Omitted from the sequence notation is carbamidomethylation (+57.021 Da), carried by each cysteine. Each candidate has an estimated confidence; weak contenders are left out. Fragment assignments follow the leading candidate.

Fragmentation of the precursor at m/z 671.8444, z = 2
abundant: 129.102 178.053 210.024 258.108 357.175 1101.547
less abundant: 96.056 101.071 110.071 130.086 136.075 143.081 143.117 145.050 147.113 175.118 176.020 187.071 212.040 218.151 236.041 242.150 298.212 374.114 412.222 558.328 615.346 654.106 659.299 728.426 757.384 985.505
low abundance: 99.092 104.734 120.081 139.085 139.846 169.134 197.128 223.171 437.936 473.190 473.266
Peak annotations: y1-H2O = 129.10; y1-NH3 = 130.09; b2 = 143.08; y1 = 147.11; b3 = 242.15; b4 = 357.18; int. PDAK = 412.22; int. VDEE = 473.19; y5 = 558.33; y6 = 615.35; y7 = 728.43; y10 = 1101.55
Best candidate: AAVDEELGPDAKK (very high)
Chemical formula: C57H95N15O22 | Precursor error: -2.5 ppm | Intensity explained: 34% | Backbone bonds with an ion: 7 of 12 | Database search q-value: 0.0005 | Order not fixed by the main ion series: P9-K12

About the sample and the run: Taxonomy: Arabidopsis thaliana. Anti-myc or anti-GFP magnetic bead IP from flower extracts, formaldehyde crosslinking in some; trypsin digestion; nanoLC-MS/MS on Q Exactive+ or TripleTOF 5600; spectral count quantification. Digestion protease: trypsin.